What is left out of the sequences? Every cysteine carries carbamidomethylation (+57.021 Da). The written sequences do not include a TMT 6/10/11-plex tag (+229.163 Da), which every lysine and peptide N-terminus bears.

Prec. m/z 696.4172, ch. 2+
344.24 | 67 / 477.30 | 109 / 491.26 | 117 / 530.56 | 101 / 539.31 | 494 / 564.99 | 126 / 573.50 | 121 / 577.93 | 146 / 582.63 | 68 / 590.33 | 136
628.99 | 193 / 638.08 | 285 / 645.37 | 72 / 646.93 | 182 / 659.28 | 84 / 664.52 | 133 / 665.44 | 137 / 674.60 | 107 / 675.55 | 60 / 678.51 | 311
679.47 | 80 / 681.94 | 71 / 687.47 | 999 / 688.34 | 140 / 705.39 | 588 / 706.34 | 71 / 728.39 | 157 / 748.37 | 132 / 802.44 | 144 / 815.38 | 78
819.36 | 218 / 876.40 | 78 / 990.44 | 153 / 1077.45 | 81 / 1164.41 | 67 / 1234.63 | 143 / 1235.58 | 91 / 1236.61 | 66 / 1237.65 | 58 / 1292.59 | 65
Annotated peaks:
* 705.39 = b4+
* 802.44 = y5+ or b5+
* 590.33 = b3+ or y3+
* 491.26 = b2+
* 477.30 = y2+
* 706.34 = b4+ isotope
* 344.24 = b1+
Plausible peptides:
1) NFVDPITK [0.99]
Molecular formula: C59[13C]8H108N12[15N]2O17; Cleavages seen: 4 of 7; Protein: Desmoplakin (Dsp, E9Q557); Protein positions: 2183-2190; Organism: Mus musculus; Stretches of unproven order: V3-D4, P5-I6, T7-K8

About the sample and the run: Origin (species): Mus musculus. For digestion, trypsin was used. Spectra were recorded on Orbitrap Fusion Lumos using CID fragmentation. Fragment masses are of low resolution, good to about 0.5 m/z.